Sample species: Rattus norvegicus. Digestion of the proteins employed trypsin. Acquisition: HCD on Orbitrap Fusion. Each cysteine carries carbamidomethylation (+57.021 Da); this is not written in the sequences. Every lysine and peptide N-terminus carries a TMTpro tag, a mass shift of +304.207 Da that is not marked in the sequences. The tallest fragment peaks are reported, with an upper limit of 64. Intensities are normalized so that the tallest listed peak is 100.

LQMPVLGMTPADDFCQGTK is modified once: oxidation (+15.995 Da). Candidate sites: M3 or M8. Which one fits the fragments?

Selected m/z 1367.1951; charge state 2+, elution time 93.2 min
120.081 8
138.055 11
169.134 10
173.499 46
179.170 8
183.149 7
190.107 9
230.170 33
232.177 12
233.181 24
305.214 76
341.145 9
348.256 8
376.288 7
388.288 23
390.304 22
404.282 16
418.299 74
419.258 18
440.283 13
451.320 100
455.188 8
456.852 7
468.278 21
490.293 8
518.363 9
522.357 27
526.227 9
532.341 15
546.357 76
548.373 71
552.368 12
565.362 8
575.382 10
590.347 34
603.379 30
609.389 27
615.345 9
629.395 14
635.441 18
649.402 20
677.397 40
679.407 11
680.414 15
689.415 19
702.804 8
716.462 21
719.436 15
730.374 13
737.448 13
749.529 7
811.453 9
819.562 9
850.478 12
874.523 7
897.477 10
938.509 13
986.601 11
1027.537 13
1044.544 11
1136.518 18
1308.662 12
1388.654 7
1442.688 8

b3+ at 677.397 and b6+ at 986.601 will fit M8 but will not fit M3. The modification is placed on M8, which gives LQMPVLGM[Oxidation]TPADDFCQGTK.

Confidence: 99%
Explained peaks: 451.320 [y1+] | 552.368 [y2+] | 609.389 [y3+] | 737.448 [y4+] | 897.477 [y5+] | 1044.544 [y6+] | 1442.688 [y10+] | 418.299 [b1+] | 546.357 [b2+] | 677.397 [b3+] | 986.601 [b6+] | 719.436 [y4-H2O+] | 390.304 [a1+] | 518.363 [a2+] | 649.402 [a3+] | 120.081 [imm F] | 305.214 [tag ion]
Likely co-fragmented peptide: NLFMQMGMEPNENAAIIAK/2 at m/z 1365.72, with 522.357 [y2+] | 532.341 [b2+] | 635.441 [y3+] | 679.407 [b3+] | 819.562 [y5+] | 938.509 [b5+]